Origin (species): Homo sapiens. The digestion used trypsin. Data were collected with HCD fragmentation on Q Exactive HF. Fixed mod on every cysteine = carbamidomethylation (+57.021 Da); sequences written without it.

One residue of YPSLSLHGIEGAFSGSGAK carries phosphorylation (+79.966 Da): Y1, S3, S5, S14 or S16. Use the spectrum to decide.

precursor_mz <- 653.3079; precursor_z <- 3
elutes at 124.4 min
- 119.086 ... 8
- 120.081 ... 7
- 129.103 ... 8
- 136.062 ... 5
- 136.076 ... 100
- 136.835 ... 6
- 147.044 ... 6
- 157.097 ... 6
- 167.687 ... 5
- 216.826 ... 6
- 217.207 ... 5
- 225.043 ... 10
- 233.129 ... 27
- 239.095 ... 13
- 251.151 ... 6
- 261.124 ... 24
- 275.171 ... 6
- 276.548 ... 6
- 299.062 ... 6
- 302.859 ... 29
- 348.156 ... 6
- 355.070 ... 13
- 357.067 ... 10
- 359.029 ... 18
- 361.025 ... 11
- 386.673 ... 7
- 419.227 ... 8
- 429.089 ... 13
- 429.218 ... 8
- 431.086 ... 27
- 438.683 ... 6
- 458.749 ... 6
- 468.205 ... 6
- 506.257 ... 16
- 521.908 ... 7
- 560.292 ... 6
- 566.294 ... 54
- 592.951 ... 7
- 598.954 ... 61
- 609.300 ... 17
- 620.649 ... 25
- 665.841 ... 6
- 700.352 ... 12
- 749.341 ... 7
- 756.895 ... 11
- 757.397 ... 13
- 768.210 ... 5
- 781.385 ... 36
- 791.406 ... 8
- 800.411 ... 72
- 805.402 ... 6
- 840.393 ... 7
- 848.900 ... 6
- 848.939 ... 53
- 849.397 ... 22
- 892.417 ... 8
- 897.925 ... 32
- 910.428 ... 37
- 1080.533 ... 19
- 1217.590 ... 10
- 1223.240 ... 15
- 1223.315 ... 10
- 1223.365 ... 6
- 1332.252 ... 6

S5 bears the modification, and the peptide is YPSLS(+79.97)LHGIEGAFSGSGAK. Take b3+ at 348.156 and y15++ at 749.341: this evidence fits S5 and not S3. S5 fits b2+ at 261.124, y17++ at 849.397 and y18++ at 897.925; the alternative, Y1, fails to. With the modification on S5 there is a fit to y9+ at 781.385, y10+ at 910.428 and y12+ at 1080.533; with it on S14 there is not.

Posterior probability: 99%
Peak identities: 275.171 (y3+), 419.227 (y5+), 506.257 (y6+), 781.385 (y9+), 910.428 (y10+), 1080.533 (y12+), 1217.590 (y13+), 609.300 (y13++), 665.841 (y14++), 749.341 (y15++), 849.397 (y17++), 897.925 (y18++), 598.954 (y18+++), 261.124 (b2+), 348.156 (b3+), 468.205 (b8++), 129.103 (y1-H2O+), 892.417 (y10-H2O+), 700.352 (y15-H3PO4++), 756.895 (y16-H3PO4++), 800.411 (y17-H3PO4++), 840.393 (y17-H2O++), 848.939 (y18-H3PO4++), 233.129 (a2+), 620.649 (prec-H3PO4+++), 251.151 (int. LH), 120.081 (imm. F), 136.076 (imm. Y), 757.397 (y16-H3PO4++ iso1)